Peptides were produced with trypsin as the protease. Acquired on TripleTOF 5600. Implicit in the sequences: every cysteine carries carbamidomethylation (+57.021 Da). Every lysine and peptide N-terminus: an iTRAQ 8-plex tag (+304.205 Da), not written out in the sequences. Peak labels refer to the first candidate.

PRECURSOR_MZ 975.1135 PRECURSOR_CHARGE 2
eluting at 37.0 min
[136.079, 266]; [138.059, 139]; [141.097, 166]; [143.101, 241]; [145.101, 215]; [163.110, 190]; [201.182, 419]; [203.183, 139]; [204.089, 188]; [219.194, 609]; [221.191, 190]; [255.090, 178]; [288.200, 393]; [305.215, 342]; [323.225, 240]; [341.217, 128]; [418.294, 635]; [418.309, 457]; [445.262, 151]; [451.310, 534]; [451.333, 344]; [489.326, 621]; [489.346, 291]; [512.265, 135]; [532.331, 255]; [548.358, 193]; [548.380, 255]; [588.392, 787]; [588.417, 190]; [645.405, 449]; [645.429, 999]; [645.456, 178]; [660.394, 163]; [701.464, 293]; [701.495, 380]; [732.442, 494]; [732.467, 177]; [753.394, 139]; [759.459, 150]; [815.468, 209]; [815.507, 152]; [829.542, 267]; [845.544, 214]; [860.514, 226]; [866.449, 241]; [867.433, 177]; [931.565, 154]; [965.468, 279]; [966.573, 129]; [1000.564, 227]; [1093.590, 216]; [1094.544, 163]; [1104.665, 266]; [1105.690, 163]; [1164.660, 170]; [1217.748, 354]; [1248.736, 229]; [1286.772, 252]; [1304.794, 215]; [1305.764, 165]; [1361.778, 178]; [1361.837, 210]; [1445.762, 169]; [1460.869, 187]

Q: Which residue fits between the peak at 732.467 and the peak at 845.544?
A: The match is leucine or isoleucine (L/I): gap 113.077, residue mass 113.084.

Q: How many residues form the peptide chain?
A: The peptide is 12 residues long.

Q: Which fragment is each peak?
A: internal VIQ 341.217, b1 418.294, y1 451.310, b2 489.326, y2 548.380, b3 588.392, y3 645.429, b4 701.495, y4 732.467, b5 829.542, y5 845.544, p-NH3++ 966.573, b7 1104.665, b8 1217.748, y8 1248.736, b9-H2O 1286.772, b9 1304.794, y10 1460.869

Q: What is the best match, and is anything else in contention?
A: IAVIQFQISPPK
Estimated probability: 99%

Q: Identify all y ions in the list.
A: y1, y2, y3, y4, y5, y8 and y10.

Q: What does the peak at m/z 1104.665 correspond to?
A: Identity of m/z 1104.665: b7 - the first 7 residues (IAVIQFQ), charge 1+.

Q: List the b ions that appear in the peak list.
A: b1, b2, b3, b4, b5, b7, b8 and b9.